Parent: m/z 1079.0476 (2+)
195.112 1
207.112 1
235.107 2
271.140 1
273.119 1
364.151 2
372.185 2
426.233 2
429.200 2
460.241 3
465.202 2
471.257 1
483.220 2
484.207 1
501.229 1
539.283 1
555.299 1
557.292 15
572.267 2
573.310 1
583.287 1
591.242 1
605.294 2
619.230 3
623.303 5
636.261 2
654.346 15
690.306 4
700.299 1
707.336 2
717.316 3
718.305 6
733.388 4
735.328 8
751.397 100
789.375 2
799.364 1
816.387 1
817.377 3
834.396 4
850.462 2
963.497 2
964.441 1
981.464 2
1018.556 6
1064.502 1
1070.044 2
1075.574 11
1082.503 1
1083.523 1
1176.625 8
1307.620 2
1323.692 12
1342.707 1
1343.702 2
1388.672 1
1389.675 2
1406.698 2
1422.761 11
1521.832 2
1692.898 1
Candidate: YAETGNVVFTGPAVPPPPSEK - 0.99
Modified residues: none | Chemical formula: C99H149N23O31 | Mass error: +0.8 ppm | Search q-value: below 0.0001 | Taxon: Bacillus atrophaeus | Measured neutral mass: 2156.081 Da
Labelled peaks: 195.11: int PP, 207.11: a2, 235.11: b2, 271.14: int GNV, 273.12: int TGN, 364.15: b3, 372.19: int TGNV, 460.24: y4, 465.20: b4, 539.28: y5-H2O, 557.29: y5, 605.29: int PPPPSE, 619.23: b6-NH3, 636.26: b6, 654.35: y6, 707.34: a7, 717.32: b7-H2O, 718.31: b7-NH3, 733.39: y7-H2O, 735.33: b7, 751.40: y7, 816.39: b8-H2O, 817.38: b8-NH3, 834.40: b8, 850.46: y8, 964.44: b9-NH3, 981.46: b9, 1018.56: y10, 1064.50: b10-H2O, 1070.04: prec-H2O 2+, 1075.57: y11, 1082.50: b10, 1176.63: y12, 1307.62: b13, 1323.69: y13, 1388.67: b14-H2O, 1389.68: b14-NH3, 1406.70: b14, 1422.76: y14, 1521.83: y15, 1692.90: y17

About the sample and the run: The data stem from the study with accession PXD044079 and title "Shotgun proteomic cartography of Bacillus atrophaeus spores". The sample comes from Bacillus atrophaeus ATCC 9372. Sample details: strain: ATCC 9372; material: spores; extract: SDS-PAGE single band, trypsin digest. The proteins were cleaved with trypsin. The instrument used was Q Exactive HF.